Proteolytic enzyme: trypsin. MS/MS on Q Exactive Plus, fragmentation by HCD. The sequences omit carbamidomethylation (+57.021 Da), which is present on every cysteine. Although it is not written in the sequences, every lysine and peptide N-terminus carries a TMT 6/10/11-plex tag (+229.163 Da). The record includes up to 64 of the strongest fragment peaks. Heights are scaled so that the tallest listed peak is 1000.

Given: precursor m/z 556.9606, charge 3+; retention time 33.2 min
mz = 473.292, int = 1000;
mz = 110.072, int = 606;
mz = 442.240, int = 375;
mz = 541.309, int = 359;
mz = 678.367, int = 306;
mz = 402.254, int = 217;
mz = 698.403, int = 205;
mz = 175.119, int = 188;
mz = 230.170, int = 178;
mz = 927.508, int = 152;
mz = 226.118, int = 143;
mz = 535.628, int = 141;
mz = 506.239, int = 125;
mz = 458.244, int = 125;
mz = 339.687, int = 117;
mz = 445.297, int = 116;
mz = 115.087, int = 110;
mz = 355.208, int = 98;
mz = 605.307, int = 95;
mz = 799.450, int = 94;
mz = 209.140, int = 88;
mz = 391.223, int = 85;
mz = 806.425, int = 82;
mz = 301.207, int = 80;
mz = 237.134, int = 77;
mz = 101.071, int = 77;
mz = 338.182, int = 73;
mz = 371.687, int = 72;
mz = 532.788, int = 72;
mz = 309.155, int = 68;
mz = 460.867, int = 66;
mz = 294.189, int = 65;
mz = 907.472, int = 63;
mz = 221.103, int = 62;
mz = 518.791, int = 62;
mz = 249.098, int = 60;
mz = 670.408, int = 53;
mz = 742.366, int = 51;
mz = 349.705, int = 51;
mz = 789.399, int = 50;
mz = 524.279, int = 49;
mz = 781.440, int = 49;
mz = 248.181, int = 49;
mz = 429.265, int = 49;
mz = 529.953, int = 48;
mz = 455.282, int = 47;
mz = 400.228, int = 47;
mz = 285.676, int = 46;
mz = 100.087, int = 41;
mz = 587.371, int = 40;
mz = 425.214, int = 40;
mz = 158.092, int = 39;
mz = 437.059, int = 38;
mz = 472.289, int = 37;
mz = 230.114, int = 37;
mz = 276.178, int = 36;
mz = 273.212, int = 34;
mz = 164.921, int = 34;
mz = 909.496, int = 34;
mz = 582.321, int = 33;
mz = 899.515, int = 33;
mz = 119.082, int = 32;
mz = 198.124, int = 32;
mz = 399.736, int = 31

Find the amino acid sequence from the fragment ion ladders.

At charge 3+, a precursor m/z of 556.9606 gives a neutral mass of 1667.860 Da.

Reading from the C-terminal end, the y series starts at water plus a proton (19.018):
y1 175.119: +156.101 = R
y(n) 506.239: +331.120 = residues not identified by this step
y(n) 605.307: +99.068 = V
y(n) 742.366: +137.059 = H
From the final y ion to the full peptide (MH+): 926.50 = residues not identified by this step

Starting from a proton (1.007), the b series reads from the N-terminus:
b1 301.207: +300.200 = A with the terminal +229.16
b2 402.254: +101.047 = T
b3 473.292: +71.038 = A
b5 698.403: +225.111 = a gap that may be P + Q (this step gives no order)
b6 799.450: +101.047 = T
b7 927.508: +128.058 = Q

So far the sequence reads ATA<gap 225.111>TQHV<gap 331.120>R, with masses in place of the unread parts.

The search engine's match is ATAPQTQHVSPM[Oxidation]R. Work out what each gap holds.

The gap of 225.111 is PQ, calculated 225.111.
The gap of 331.120 is SPM[Oxidation], calculated 331.120.
Total: 1667.862 Da calculated, 1667.860 Da from the precursor.

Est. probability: 0.99
Assignments:
ion	m/z
y(1)	175.119
y(4)	506.239
y(5)	605.307
y(6)	742.366
y(6)++	371.687
b(1)	301.207
b(2)	402.254
b(3)	473.292
b(5)	698.403
b(6)	799.450
b(7)	927.508
b(8)++	532.788
b(9)++	582.321
y(1)-NH3	158.092
y(3)-CH4SO	355.208
y(4)-CH4SO	442.240
y(5)-CH4SO	541.309
y(6)-CH4SO	678.367
y(6)-CH4SO++	339.687
y(7)-CH4SO	806.425
y(8)-CH4SO	907.472
b(3)-H2O	455.282
b(6)-H2O	781.440
b(7)-H2O	909.496
b(8)-NH3++	524.279
a(1)	273.212
a(3)	445.297
a(5)	670.408
a(7)	899.515
parent-CH4SO+++	535.628
int. PQ-CO	198.124
int. HV-CO	209.140
int. PQ	226.118
int. QT	230.114
int. HV	237.134
immonium Q	101.071
immonium H	110.072
intact tag	230.170